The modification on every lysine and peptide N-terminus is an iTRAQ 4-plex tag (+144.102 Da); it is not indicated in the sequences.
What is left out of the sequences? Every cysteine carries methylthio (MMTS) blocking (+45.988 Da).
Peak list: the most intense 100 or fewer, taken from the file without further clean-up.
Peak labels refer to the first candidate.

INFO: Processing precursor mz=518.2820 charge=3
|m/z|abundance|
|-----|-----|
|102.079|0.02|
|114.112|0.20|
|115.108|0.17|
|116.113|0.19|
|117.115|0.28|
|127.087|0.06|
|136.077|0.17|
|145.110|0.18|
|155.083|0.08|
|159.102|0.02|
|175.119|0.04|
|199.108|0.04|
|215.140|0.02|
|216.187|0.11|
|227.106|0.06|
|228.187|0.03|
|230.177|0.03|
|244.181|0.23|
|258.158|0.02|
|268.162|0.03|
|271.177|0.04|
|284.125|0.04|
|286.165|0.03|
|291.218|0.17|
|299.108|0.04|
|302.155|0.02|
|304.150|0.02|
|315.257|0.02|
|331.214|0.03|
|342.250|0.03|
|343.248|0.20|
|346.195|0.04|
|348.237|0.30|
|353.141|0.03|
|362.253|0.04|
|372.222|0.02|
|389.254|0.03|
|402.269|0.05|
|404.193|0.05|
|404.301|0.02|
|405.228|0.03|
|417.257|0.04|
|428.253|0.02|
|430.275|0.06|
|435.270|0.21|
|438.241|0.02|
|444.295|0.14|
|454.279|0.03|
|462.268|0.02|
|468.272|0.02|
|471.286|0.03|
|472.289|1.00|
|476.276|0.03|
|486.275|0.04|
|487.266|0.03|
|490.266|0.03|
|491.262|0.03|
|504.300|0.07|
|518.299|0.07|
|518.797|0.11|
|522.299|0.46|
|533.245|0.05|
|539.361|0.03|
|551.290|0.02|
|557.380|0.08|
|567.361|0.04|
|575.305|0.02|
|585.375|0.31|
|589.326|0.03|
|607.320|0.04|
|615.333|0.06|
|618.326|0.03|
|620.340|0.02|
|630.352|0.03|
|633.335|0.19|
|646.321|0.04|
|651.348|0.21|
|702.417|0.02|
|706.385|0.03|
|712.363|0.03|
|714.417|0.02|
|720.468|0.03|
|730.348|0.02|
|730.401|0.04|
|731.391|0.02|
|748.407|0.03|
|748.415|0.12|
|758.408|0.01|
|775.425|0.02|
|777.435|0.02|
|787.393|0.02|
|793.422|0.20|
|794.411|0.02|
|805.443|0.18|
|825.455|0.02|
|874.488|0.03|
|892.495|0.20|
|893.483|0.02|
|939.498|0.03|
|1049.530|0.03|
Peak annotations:
291.218,y_1+ +K
348.237,y_2+ +G
435.270,y_3+ +S
522.299,y_4+ +S
651.348,y_5+ +E
748.407,y_6+ +P
244.181,b_1+ +V
343.248,b_2+ +V
472.289,b_3+ +E
585.375,b_4+ +I
805.443,b_6+ +YG
331.214,y_2-NH3+
417.257,y_3-H2O+
504.300,y_4-H2O+
633.335,y_5-H2O+
730.401,y_6-H2O+
787.393,y_7-H2O+
454.279,b_3-H2O+
567.361,b_4-H2O+
216.187,a_1+
315.257,a_2+
444.295,a_3+
557.380,a_4+
127.087,int GP-CO
155.083,int GP
284.125,int GPE
136.077,Imm-Y
145.110,intact tag
114.112,reporter ion
115.108,reporter ion
116.113,reporter ion
117.115,reporter ion
Candidate: VVEIYGPESSGK [secure, 99%]
Modified residues: only the fixed ones | Matched intensity: 68% | Cleavages seen: 10 of 11 | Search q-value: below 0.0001 | Protein match: Protein RecA (recA, B5EQ47) | Stretches of unproven order: Y5-G6

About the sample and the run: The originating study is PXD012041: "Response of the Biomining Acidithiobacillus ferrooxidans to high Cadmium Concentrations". Sample: Acidithiobacillus ferrooxidans ATCC 53993. Sample conditions: strain: ATCC 53993; material: cells; itraq mix: control (114), adapted to 100 mM CdSO4 (115), 60 min shock in 75 mM CdSO4 (116). Proteins were proteolysed with trypsin. The instrument was TripleTOF 5600.